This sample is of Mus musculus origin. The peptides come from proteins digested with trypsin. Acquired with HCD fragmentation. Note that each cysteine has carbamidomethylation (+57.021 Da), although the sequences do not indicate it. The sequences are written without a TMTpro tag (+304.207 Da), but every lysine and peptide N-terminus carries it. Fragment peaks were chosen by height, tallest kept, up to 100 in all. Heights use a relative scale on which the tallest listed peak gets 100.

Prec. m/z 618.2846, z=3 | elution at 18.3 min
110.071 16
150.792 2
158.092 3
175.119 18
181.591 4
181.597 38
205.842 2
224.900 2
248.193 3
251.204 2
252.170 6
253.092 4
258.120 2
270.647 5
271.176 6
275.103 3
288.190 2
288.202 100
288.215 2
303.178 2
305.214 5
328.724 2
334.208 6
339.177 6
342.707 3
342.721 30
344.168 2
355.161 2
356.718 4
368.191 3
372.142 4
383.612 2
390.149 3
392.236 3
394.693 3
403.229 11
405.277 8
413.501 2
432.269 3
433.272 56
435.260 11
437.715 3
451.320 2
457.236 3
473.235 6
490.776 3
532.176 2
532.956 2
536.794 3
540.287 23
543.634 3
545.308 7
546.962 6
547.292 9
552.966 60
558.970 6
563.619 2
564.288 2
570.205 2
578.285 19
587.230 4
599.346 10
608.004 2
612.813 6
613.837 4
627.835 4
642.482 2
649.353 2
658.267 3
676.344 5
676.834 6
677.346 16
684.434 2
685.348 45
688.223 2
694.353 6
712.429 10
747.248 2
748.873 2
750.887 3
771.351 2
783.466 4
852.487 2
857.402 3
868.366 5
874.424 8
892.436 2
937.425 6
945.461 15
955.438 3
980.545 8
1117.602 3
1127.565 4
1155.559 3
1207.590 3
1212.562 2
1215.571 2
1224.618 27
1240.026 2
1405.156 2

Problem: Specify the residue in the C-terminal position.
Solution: Arginine [R].

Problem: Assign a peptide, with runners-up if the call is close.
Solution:
  QPS[+79.9663]IAS[+79.9663]QHHDIR: 0.99

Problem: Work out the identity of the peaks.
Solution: 110.071 is immonium H, 158.092 is y1-NH3, 175.119 is y1, 253.092 is internal HD, 270.647 is y4++, 271.176 is y2-NH3, 288.202 is y2, 305.214 is whole tag, 339.177 is y5++, 390.149 is internal HHD, 394.693 is y6-NH3++, 403.229 is y3, 405.277 is a1, 433.272 is b1, 437.715 is y7-H3PO4++, 473.235 is y8-H3PO4++, 540.287 is y4, 599.346 is b3-H3PO4, 677.346 is y5, 712.429 is b4-H3PO4, 783.466 is b5-H3PO4, 874.424 is y7-H3PO4, 945.461 is y8-H3PO4, 1215.571 is b8-H3PO4

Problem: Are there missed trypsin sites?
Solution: No missed cleavages.

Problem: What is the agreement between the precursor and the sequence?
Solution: Against the calculated m/z of 618.2858, the error is -1.9 ppm.

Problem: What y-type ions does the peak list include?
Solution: y1, y2, y3, y4 and y5.

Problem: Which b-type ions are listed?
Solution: b1.